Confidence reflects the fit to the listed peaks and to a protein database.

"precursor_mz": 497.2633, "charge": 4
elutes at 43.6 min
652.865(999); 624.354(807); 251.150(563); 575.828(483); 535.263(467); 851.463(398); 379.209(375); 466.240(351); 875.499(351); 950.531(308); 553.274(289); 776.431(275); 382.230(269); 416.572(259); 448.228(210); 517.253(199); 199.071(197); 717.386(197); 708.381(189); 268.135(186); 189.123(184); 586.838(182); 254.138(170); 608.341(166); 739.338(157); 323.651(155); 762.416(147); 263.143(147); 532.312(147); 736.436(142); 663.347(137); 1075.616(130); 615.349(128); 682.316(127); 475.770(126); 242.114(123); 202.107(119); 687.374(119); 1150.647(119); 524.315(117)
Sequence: LHQSSEGPSLVDKAKGYLG (high)
Modifications: none; Elemental formula: C87H140N24O29; Monoisotopic mass: 1985.0218 Da; Cleavages seen: 13 of 18; Source protein: Uncharacterized protein (LOC112275912, A0A2K1IJ93); Stretches of unproven order: L1-H2, A14-Y17, L18-G19
Peak annotations:
mz,ion
189.123,y2
608.341,y6
736.436,y7
851.463,y8
950.531,y9
475.770,y9(2+)
532.312,y10(2+)
1150.647,y11
575.828,y11(2+)
624.354,y12(2+)
416.572,y12(3+)
652.865,y13(2+)
717.386,y14(2+)
251.150,b2
379.209,b3
466.240,b4
553.274,b5
682.316,b6
739.338,b7
615.349,y12-H2O(2+)
708.381,y14-H2O(2+)
448.228,b4-H2O
535.263,b5-H2O
268.135,b5-H2O(2+)
242.114,int(GPS)

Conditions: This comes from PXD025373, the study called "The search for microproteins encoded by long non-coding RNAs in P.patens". The analysed material came from Physcomitrium patens. Sample conditions: material: gametophore; extract: endogenous peptides. The peptides went into the measurement without being digested by a protease. Spectra from Q Exactive HF, fragmentation method HCD.